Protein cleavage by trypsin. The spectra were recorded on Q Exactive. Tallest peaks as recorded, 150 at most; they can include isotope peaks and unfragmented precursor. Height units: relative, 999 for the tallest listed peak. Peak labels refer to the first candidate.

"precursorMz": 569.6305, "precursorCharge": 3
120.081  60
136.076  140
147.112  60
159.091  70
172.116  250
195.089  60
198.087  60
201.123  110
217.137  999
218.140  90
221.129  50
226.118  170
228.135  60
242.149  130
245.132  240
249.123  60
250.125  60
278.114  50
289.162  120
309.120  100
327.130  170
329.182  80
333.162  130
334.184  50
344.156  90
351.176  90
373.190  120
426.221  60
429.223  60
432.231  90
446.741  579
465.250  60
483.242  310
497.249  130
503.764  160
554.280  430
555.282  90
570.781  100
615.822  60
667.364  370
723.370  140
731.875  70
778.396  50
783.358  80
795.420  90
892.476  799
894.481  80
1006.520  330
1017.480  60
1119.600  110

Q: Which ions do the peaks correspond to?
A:
289.16 y(3)
426.22 y(4)
483.24 y(5)
554.28 y(6)
667.36 y(7)
334.18 y(7)^2+
795.42 y(8)
892.48 y(9)
446.74 y(9)^2+
1006.52 y(10)
503.76 y(10)^2+
1119.60 y(11)
731.88 y(14)^2+
245.13 b(2)
373.19 b(3)
778.40 y(8)-NH3
615.82 y(12)-NH3^2+
723.37 y(14)-NH3^2+
217.14 a(2)
195.09 internal GH
226.12 internal PQ
228.14 internal IN
242.15 internal LQ
329.18 internal LQS
344.16 internal QSQ
218.14 a(2) M+1
555.28 y(6) M+1

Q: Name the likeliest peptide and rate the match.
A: MLQSQINPQLAGHGGR [0.99]

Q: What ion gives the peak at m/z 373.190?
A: The peak at m/z 373.190 belongs to b(3), i.e. the first 3 residues (MLQ), charge 1+.

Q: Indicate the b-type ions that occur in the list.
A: b2 and b3.